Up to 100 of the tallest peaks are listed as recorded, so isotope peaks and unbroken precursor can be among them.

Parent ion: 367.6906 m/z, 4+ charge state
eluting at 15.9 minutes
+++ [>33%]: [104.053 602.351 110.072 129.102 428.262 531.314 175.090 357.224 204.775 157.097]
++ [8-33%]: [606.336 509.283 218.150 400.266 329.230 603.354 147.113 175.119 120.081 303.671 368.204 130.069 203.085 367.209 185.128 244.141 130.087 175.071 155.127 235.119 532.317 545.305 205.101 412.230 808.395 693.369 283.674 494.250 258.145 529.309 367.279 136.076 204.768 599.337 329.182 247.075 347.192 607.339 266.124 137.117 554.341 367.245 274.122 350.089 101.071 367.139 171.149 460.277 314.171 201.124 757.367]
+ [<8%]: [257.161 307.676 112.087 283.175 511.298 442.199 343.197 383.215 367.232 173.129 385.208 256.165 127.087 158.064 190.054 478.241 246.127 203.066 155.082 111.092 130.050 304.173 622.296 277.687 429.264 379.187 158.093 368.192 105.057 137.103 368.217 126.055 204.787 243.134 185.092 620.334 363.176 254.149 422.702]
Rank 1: RSLATMDSPPHQK (0.99)
Error: +2.2 ppm
Explained intensity: 42%
Cleavages seen: 10 of 12
Protein's organism: Homo sapiens
Measured neutral mass: 1466.733 Da
Assignments:
147.11	y1
412.23	y3
509.28	y4
606.34	y5
303.67	y5^2
693.37	y6
347.19	y6^2
808.40	y7
244.14	b2
357.22	b3
428.26	b4
529.31	b5
129.10	y1-18
130.09	y1-17
257.16	y2-18
258.15	y2-17
511.30	b5-18
757.37	b7-18
379.19	b7-18^2
422.70	b8-18^2
329.23	a3
400.27	a4
363.18	int PHQ
101.07	imm(Q)
104.05	imm(M)
110.07	imm(H)
112.09	imm(R-17)
105.06	imm(M) iso1
304.17	y5^2 iso1
429.26	b4 iso1
607.34	y5 iso1

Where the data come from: The sample was prepared from Homo sapiens. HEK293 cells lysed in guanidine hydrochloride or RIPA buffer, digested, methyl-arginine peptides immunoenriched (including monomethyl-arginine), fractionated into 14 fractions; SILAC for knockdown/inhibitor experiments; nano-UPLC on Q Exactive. Sample details: strain: HEK293; material: cells; method: SILAC labelling; fraction: 13. Peptides were produced with trypsin as the protease. Fragmentation was carried out by HCD.